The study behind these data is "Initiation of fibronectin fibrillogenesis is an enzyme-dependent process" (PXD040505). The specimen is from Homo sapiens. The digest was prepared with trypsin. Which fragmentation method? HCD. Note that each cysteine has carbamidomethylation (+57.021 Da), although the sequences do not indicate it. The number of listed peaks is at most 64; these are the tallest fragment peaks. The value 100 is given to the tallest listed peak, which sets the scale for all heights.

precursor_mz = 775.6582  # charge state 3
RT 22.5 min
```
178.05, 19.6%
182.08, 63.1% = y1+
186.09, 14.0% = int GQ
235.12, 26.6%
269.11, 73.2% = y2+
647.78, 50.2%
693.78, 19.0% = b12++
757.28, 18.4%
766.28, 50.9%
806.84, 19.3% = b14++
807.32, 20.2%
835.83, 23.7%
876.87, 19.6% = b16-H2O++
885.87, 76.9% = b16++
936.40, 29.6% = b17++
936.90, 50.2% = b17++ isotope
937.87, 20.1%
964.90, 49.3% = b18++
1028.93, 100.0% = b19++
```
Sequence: CDNCRRPGGEPSPEGTTGQSY
Assignment confidence: 0.90
Calculated monoisotopic mass: 2323.9546 Da
Error: -0.8 ppm
Explained intensity: 69%
Cleavages seen: 7 of 20
Protein match: Fibronectin (FN1, P02751)
Organism: Homo sapiens
Neutral mass: 2323.953 Da
Termini: one end was not made by the enzyme